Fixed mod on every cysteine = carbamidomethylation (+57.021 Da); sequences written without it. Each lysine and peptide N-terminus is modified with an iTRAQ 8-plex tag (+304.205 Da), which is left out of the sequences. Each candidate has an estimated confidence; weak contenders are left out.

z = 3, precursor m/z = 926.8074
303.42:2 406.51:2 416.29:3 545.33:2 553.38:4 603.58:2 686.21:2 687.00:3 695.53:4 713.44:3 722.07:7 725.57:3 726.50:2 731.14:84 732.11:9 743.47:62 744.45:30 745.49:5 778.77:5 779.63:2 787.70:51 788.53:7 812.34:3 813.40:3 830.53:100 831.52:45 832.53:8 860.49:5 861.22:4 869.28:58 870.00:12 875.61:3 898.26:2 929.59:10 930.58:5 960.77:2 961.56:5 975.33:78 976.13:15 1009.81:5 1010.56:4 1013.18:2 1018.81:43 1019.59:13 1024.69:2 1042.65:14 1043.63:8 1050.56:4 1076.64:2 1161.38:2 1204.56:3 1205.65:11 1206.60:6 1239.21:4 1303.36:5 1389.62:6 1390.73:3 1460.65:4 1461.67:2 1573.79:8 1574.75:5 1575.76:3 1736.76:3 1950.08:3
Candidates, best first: {"TFCFTNEGQALYLVSPTEIQR": "secure, 99%"}
Modified residues: only the fixed ones
Elemental formula: C117[13C]7H192N31[15N]O38S
Calculated monoisotopic mass: 2777.4001 Da
Matched intensity: 82%
Bond coverage: 14 of 20
Protein: Syntaxin binding protein 5L (Stxbp5l, D3ZU84)
Observed mass: 2777.400 Da
Residues whose order the peaks leave open: T1-F2, N6-E7, G8-Q9, P16-T17, I19-R21
Peak identities:
303.42 2 ?
406.51 2 ?
416.29 3 y3
545.33 2 y4
553.38 4 b2
603.58 2 y10^2+
686.21 2 ?
687.00 3 ?
695.53 4 ?
713.44 3 b3
722.07 7 b10-18^2+
725.57 3 ?
726.50 2 ?
731.14 84 b10^2+
732.11 9 ?
743.47 62 y6
744.45 30 y6 isotope
745.49 5 ?
778.77 5 ?
779.63 2 ?
787.70 51 b11^2+
788.53 7 ?
812.34 3 ?
813.40 3 ?
830.53 100 y7
831.52 45 y7 isotope
832.53 8 ?
860.49 5 b4
861.22 4 ?
869.28 58 b12^2+
870.00 12 ?
875.61 3 ?
898.26 2 ?
929.59 10 y8
930.58 5 y8 isotope
960.77 2 ?
961.56 5 b5
975.33 78 b14^2+
976.13 15 ?
1009.81 5 ?
1010.56 4 ?
1013.18 2 ?
1018.81 43 b15^2+
1019.59 13 ?
1024.69 2 ?
1042.65 14 y9
1043.63 8 y9 isotope
1050.56 4 ?
1076.64 2 ?
1161.38 2 ?
1204.56 3 b7
1205.65 11 y10
1206.60 6 y10 isotope
1239.21 4 ?
1303.36 5 ?
1389.62 6 b9
1390.73 3 b9 isotope
1460.65 4 b10
1461.67 2 b10 isotope
1573.79 8 b11
1574.75 5 b11 isotope
1575.76 3 ?
1736.76 3 b12
1950.08 3 ?

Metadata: Organism(s): Rattus rattus. The sample: material: INS-1E insulinoma cells; strain: INS-1E. Protein digestion was performed with trypsin. Instrument used: LTQ Orbitrap Velos. Fragmentation used: CID. The fragment scans are low resolution (about ±0.5 m/z).